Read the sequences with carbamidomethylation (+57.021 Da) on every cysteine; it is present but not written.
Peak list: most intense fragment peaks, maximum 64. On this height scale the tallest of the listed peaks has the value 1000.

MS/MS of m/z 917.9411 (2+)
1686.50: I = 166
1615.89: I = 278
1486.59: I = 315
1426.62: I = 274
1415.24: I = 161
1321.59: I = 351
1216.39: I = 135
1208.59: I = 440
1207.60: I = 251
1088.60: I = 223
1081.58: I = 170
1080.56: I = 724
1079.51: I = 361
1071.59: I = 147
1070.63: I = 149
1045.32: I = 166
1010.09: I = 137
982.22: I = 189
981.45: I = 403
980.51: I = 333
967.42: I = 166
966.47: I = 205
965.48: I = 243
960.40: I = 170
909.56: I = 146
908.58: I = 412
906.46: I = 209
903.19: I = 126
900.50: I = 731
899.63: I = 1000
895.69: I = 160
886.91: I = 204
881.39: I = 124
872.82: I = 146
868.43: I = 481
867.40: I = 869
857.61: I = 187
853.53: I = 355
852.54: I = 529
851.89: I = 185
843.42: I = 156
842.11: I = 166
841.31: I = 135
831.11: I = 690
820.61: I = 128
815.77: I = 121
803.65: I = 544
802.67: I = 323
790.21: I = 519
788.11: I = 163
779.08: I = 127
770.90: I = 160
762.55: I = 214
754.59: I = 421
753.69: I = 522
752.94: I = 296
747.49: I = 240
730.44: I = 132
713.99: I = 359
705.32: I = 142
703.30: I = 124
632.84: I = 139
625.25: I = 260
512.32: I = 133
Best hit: MYNPLQQGLSANIDDR - 0.99
PTMs: none | Calculated mass: 1833.8679 Da | Mass error: -0.2 ppm | Matched intensity: 19% | Bond coverage: 8 of 15 | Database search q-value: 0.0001
Assigned peaks:
| m/z | ion |
|---|---|
| 852.54 | y(15)++ |
| 790.21 | y(7) |
| 908.58 | precursor-H2O++ |
| 713.99 | y(13)++ |
| 1426.62 | y(13) |
| 747.49 | b(6) |
| 1088.60 | y(10) |
| 960.40 | y(9) |
| 1045.32 | b(9) |
| 770.90 | y(14)++ |
| 1216.39 | y(11) |
| 730.44 | b(6)-NH3 |
| 703.30 | y(6) |

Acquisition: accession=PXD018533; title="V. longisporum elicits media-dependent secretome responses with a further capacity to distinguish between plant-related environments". Sample species: Verticillium longisporum. Protease: trypsin. The mass spectrometer used was LTQ Orbitrap Velos, with CID as the fragmentation method. Expect fragment mass errors of up to 0.5 m/z.